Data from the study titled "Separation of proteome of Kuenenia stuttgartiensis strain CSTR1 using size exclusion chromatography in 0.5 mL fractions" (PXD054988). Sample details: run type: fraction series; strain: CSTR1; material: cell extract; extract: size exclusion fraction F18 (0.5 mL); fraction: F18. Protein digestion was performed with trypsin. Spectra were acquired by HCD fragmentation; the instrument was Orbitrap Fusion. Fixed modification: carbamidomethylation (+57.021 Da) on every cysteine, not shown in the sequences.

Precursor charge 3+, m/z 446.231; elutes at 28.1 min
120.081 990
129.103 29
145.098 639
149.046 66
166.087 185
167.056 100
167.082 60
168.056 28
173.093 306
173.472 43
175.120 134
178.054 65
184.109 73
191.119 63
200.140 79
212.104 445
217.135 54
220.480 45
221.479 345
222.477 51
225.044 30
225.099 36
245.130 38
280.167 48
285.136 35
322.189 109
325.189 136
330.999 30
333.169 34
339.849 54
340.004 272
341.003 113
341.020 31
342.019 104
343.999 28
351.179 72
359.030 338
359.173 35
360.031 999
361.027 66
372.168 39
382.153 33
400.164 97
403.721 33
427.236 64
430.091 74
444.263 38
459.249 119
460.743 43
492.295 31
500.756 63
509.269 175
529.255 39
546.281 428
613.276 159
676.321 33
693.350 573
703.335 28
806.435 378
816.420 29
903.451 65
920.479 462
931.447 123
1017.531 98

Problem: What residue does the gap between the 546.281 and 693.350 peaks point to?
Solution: Measured gap 147.069 versus residue mass 147.068: a match to phenylalanine (F).

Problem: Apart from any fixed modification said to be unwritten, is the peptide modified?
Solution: None.

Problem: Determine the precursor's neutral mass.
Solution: 1335.671 Da [(m/z − 1.00728) × 3].

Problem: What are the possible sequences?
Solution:
* TAFPNLFSHFR: very high, 99%

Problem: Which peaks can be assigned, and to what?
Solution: 175.12 y1 +R, 322.19 y2 +F, 459.25 y3 +H, 546.28 y4 +S, 693.35 y5 +F, 806.44 y6 +L, 403.72 y6^2, 920.48 y7 +N, 460.74 y7^2, 1017.53 y8 +P, 509.27 y8^2, 339.85 y8^3, 173.09 b2 +TA, 529.26 y4-17, 676.32 y5-17, 903.45 y7-17, 500.76 y8-17^2, 145.10 a2, 184.11 internal-PN-28, 212.10 internal-PN, 217.14 internal-FP-28, 225.10 internal-SH, 245.13 internal-FP, 285.14 internal-HF, 325.19 internal-PNL, 359.17 internal-FPN, 372.17 internal-FSH, 120.08 imm. F